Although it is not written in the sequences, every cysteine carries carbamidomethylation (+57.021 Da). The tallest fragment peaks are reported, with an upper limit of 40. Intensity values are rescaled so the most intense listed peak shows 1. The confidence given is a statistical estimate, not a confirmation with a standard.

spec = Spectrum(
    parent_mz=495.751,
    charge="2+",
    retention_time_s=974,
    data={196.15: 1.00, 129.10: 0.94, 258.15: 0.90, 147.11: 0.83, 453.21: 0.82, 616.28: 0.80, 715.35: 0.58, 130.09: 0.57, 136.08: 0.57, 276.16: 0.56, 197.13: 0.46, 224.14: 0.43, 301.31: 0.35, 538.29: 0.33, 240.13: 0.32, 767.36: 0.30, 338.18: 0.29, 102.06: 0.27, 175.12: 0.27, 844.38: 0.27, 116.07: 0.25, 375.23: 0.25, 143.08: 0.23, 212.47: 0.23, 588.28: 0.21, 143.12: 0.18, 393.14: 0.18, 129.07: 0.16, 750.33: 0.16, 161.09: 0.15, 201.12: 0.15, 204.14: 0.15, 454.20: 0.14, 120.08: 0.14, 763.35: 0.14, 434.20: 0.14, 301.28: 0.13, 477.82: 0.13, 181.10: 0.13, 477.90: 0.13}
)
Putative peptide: QIND(-h2o)YVEK (outside chance, 30%); alternatively QINDYVE(-h2o)K (outside chance, 5%); alternatively other (favoured, 65%)
Localization is not certain.
Observed mass: 989.487 Da
Annotation, taking the likeliest candidate:
y1: 147.11
y2: 276.16
y3: 375.23
y4: 538.29
b4: 453.21
b5: 616.28
b6: 715.35
b7: 844.38
y1-H2O: 129.10
y1-NH3: 130.09
y2-H2O: 258.15
b2-H2O: 224.14
b3-H2O: 338.18
a5: 588.28
imm. E: 102.06
imm. Y: 136.08

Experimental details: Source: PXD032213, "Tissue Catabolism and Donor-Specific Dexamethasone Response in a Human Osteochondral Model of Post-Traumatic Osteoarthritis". The sample was sourced from Homo sapiens. Recorded for this sample: material: explant culture medium; clinical group: normal (Collins grade 0-1); treatment: no treatment; time: pooled medium days 3-21; medium: low-glucose phenol red-free DMEM. Enzyme used for proteolysis: trypsin. Data were collected with HCD fragmentation on Q Exactive HF-X.